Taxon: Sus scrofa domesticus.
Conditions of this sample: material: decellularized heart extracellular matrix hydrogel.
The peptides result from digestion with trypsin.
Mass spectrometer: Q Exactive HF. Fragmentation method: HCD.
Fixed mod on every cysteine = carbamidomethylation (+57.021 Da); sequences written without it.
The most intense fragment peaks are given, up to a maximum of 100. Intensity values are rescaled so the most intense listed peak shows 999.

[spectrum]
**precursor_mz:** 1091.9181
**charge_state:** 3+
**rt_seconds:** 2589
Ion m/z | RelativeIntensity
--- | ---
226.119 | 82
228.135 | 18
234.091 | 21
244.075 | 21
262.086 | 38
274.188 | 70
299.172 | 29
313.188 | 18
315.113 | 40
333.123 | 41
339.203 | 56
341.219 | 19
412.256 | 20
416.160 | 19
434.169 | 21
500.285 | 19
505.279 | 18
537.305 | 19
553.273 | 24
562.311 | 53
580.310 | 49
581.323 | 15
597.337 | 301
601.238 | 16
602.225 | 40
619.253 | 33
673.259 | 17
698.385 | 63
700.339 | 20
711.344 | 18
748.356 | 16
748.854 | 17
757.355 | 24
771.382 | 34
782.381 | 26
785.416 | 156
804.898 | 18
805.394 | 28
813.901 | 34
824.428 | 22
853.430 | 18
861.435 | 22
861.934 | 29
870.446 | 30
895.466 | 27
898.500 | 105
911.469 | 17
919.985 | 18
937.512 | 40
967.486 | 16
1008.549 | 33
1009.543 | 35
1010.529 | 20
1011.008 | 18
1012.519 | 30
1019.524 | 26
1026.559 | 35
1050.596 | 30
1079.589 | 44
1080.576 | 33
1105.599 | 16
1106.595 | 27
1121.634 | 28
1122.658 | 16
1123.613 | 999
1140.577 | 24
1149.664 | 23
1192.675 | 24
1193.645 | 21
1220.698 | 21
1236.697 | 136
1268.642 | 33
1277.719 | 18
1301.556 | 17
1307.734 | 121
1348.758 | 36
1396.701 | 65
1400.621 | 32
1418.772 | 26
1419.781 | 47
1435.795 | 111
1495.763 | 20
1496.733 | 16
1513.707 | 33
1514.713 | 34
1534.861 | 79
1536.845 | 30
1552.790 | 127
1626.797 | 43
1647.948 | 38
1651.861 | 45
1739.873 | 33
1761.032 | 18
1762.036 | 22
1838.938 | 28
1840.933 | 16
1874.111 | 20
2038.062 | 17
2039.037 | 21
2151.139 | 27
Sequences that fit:
  CTATNAAGTTQSHVLLLVQALPQISTPPEVR | 99%
Modifications: only the fixed ones
Elemental formula: C141H237N41O46S
Mass error: +4.2 ppm
Explained intensity: 76%
Bond coverage: 20 of 30
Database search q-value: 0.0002
Order not fixed by the main ion series: C1-T2, N5-A6, A7-H13, P28-E29, V30-R31
Assignments: 1123.613 y10 | 597.337 y5 | 785.416 y7 | 1236.697 y11 | 1307.734 y12 | 1435.795 y13 | 898.500 y8 | 226.119 PQ internal | 1534.861 y14 | 274.188 y2 | 698.385 y6 | 339.203 LPQ internal | 562.311 y10^2 | 580.310 y5-17 | 1626.797 b16 | 333.123 b3 | 602.225 b6-17 | 315.113 b3-18 | 262.086 b2 | 1647.948 y15 | 1026.559 y9 | 1514.713 b15 M+1 | 813.901 b16^2 | 1008.549 y9-18 | 619.253 b6 | 1739.873 b17 | 1513.707 b15 | 1400.621 b14 | 870.446 b17^2 | 861.934 b17-17^2 | 299.172 y5^2 | 805.394 b16-17^2 | 1838.938 b18 | 1106.595 y10-17 | 2151.139 b21 | 1019.524 b20^2 | 1418.772 y13-17 | 757.355 b15^2 | 861.435 b17-18^2 | 1762.036 y16 M+1 | 234.091 a2 | 244.075 b2-18 | 434.169 b4 | 412.256 LVQA internal | 1010.529 b20-18^2 | 1874.111 y17 | 500.285 y4 | 416.160 b4-18 | 341.219 LVQ internal | 919.985 b18^2 | 804.898 b16-18^2 | 1011.008 b20-17^2 | 228.135 VQ internal | 313.188 QAL internal | 1761.032 y16 | 1301.556 b13 | 911.469 b18-17^2 | 673.259 b7-17 | 748.854 b15-18^2 M+1 | 748.356 b15-18^2 | 601.238 b6-18 | 1105.599 y10-18